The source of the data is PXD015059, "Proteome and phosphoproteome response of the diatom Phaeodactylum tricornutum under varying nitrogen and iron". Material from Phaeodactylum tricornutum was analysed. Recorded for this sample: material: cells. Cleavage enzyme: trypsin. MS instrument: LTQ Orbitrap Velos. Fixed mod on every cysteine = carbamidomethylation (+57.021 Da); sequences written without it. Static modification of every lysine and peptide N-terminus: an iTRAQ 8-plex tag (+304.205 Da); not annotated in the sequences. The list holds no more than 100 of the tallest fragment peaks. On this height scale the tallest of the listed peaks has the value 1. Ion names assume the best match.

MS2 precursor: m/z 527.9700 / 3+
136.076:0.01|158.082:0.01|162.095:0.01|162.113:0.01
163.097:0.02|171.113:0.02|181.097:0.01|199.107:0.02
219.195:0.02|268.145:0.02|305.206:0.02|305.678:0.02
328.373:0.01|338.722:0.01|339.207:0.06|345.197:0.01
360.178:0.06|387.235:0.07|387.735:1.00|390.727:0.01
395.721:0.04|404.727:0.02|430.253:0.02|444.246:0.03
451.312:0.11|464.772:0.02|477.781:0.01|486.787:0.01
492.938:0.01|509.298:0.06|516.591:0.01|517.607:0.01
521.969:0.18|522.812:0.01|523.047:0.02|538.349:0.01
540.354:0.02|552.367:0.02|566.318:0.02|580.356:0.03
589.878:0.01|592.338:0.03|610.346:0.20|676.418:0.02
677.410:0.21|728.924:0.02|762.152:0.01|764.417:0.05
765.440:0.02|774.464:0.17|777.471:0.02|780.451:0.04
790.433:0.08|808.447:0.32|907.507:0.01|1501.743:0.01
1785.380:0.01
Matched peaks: y1 at 451.312, y2 at 580.356, y3 at 677.410, y3^2 at 339.207, y4 at 774.464, y4^2 at 387.735, y6^2 at 486.787, b2 at 509.298, b3 at 610.346, b5 at 808.447, y6-18^2 at 477.781, b3-18 at 592.338, b5-18 at 790.433, a5 at 780.451, precursor-18^3 at 521.969, TP-28 internal at 171.113, TP-18 internal at 181.097, TP internal at 199.107
Match: GFTPTPPEK (prob. 0.99)
Mods: only the fixed ones; Theoretical neutral mass: 1580.9024 Da; Error: -9.0 ppm; Explained intensity: 77%; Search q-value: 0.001; Protein match: Uncharacterized protein (PTTT1_LOCUS13886, A0A8J9X509)